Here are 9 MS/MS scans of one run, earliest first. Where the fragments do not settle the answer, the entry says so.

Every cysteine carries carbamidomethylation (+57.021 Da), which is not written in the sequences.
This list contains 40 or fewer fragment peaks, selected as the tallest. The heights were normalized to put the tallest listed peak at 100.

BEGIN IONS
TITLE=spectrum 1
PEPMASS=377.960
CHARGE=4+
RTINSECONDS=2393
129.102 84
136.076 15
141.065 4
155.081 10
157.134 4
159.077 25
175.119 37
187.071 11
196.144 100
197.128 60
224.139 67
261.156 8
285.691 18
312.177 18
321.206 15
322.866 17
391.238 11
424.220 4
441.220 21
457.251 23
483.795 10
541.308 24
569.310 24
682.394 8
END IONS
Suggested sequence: QLDADGKVIKEHR
Certainty: 0.50
Lower-ranked matches: QLDADGKVLKEHR - 0.50
Annotated peaks for the first candidate: [(175.119, "y1"), (312.177, "y2"), (441.220, "y3"), (569.310, "y4"), (682.394, "y5"), (391.238, "y6++"), (261.156, "y6+++"), (483.795, "y8++"), (322.866, "y8+++"), (541.308, "y9++"), (224.139, "b2-H2O")]

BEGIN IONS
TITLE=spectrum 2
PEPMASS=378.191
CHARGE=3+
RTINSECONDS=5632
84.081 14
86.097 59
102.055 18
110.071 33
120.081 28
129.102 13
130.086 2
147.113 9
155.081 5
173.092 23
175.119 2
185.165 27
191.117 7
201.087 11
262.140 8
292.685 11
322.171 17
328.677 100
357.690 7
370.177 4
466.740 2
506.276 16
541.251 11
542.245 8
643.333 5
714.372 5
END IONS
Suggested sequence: AEAFAHMISR
Certainty: 0.99
Lower-ranked matches: -
PTMs: none
Elemental formula: C49H77N15O14S
Explained intensity: 51%
Protein match: NAD+-dependent succinate semialdehyde dehydrogenase (sad-II, Q88I50)
Taxon: Pseudomonas putida
Annotated peaks: [(175.119, "y1"), (506.276, "y4"), (643.333, "y5"), (322.171, "y5++"), (714.372, "y6"), (357.690, "y6++"), (466.740, "y8++"), (201.087, "b2"), (173.092, "a2"), (86.097, "immonium L/I"), (102.055, "immonium E"), (110.071, "immonium H"), (120.081, "immonium F")]

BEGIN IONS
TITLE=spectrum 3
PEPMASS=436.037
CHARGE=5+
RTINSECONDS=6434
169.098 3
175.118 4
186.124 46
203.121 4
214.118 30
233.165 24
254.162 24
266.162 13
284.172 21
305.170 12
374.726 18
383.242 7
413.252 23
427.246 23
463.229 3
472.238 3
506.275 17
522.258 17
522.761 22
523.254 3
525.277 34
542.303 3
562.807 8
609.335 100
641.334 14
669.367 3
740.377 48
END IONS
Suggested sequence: RPVGDKLSVNGVDVMPEVHK
Certainty: 0.90
Lower-ranked matches: -
PTMs: none
Elemental formula: C94H158N28O29S
Explained intensity: 72%
Protein match: Glucose-6-phosphate isomerase (pgi, A0ABD7BGR4)
Taxon: Pseudomonas putida
Annotated peaks: [(284.172, "y2"), (383.242, "y3"), (609.335, "y5"), (305.170, "y5++"), (740.377, "y6"), (254.162, "b2"), (525.277, "b5"), (427.246, "b8++"), (669.367, "b13++"), (266.162, "y2-H2O"), (374.726, "b7-H2O++"), (186.124, "internal-VN-CO"), (214.118, "internal-VN"), (463.229, "internal-PEVH")]

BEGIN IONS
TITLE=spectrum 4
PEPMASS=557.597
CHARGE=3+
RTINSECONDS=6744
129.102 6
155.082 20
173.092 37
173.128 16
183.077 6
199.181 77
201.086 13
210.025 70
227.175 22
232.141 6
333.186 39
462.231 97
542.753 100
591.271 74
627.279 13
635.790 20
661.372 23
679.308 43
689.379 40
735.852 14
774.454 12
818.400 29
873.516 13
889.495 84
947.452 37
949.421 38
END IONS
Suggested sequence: EALSWHENLEETGR
Certainty: 0.99
Lower-ranked matches: -
PTMs: none
Elemental formula: C71H107N21O26
Explained intensity: 60%
Protein match: Propionyl-CoA:succinate CoA transferase (scpC, Q88RH5)
Taxon: Pseudomonas putida
Annotated peaks: [(232.141, "y2"), (333.186, "y3"), (462.231, "y4"), (591.271, "y5"), (818.400, "y7"), (947.452, "y8"), (542.753, "y9++"), (635.790, "y10++"), (679.308, "y11++"), (735.852, "y12++"), (201.086, "b2"), (627.279, "y10-NH3++"), (183.077, "b2-H2O"), (949.421, "b8-H2O"), (173.092, "a2")]

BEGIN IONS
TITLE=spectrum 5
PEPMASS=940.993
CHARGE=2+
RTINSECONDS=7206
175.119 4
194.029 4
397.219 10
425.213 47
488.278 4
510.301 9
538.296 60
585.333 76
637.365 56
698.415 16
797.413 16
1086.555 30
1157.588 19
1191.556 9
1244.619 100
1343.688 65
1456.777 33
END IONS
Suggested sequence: SSLHLVSAGQDQAVALER
Certainty: 0.90
Lower-ranked matches: -
PTMs: none
Elemental formula: C79H133N25O28
Explained intensity: 81%
Protein match: Biotin carboxylase (mccA, Q88FM2)
Taxon: Pseudomonas putida
Annotated peaks: [(175.119, "y1"), (488.278, "y4"), (1086.555, "y10"), (1157.588, "y11"), (1244.619, "y12"), (1343.688, "y13"), (1456.777, "y14"), (797.413, "y15++"), (425.213, "b4"), (538.296, "b5"), (637.365, "b6"), (397.219, "a4"), (510.301, "a5")]

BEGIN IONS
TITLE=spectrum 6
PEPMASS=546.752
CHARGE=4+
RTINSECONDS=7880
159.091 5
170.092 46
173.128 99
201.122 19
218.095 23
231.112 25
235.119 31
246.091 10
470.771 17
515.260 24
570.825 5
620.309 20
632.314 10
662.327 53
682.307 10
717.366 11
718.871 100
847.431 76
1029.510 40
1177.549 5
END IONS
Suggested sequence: EFCDAQGLPHPHIFSESGR
Certainty: 0.60
Lower-ranked matches: -
Annotated peaks: [(1029.510, "y9"), (515.260, "y9++"), (632.314, "y11++"), (717.366, "y13++")]

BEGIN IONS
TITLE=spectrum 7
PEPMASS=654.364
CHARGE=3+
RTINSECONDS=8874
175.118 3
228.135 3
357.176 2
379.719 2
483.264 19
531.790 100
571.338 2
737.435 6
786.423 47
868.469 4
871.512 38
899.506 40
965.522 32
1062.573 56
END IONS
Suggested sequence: FRGPISQIPPMYSALKR
Certainty: 0.90
Lower-ranked matches: -
PTMs: none
Elemental formula: C90H145N25O22S
Explained intensity: 98%
Protein match: tRNA pseudouridine synthase B (truB, A5W985)
Taxon: Pseudomonas putida
Annotated peaks: [(175.118, "y1"), (737.435, "y6"), (868.469, "y7"), (965.522, "y8"), (483.264, "y8++"), (1062.573, "y9"), (531.790, "y9++"), (571.338, "b5"), (786.423, "b7"), (899.506, "b8"), (871.512, "a8")]

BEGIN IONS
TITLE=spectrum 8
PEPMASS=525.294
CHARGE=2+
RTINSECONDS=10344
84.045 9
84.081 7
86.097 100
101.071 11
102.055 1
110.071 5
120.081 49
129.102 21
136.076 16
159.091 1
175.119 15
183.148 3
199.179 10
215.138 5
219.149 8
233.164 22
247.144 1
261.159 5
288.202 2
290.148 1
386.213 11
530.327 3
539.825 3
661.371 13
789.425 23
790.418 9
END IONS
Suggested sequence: LFQMEILR
Certainty: 0.99
Lower-ranked matches: -
PTMs: none
Elemental formula: C48H80N12O12S
Explained intensity: 74%
Protein match: Penicillin amidase family protein (PP_5164, Q88CL6)
Taxon: Pseudomonas putida
Annotated peaks: [(175.119, "y1"), (288.202, "y2"), (530.327, "y4"), (661.371, "y5"), (789.425, "y6"), (261.159, "b2"), (386.213, "y6-H2O++"), (233.164, "a2"), (84.045, "immonium E-H2O"), (86.097, "immonium L/I"), (101.071, "immonium Q"), (102.055, "immonium E"), (120.081, "immonium F")]

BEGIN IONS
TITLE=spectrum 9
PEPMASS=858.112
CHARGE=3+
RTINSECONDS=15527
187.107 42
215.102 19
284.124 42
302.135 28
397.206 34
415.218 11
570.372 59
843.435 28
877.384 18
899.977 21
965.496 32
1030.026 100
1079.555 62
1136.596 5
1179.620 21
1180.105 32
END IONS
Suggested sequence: DVSLVEMICQLLSNERDPLKGR
Certainty: 0.90
Lower-ranked matches: -
PTMs: only the fixed ones
Elemental formula: C108H186N32O36S2
Explained intensity: 90%
Annotated peaks: [(570.372, "y5"), (843.435, "y14++"), (899.977, "y15++"), (965.496, "y16++"), (1030.026, "y17++"), (1079.555, "y18++"), (1179.620, "y20++"), (215.102, "b2"), (302.135, "b3"), (415.218, "b4"), (284.124, "b3-H2O"), (397.206, "b4-H2O"), (187.107, "a2")]

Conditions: Source organism: Pseudomonas putida KT2440. Conditions of this sample: strain: PaW85 (KT2440 isogenic); material: whole cells; genotype: truA deletion; medium: M9 glucose + casamino acids; time: mid-log phase. Protein cleavage by trypsin. MS used: LTQ Orbitrap XL.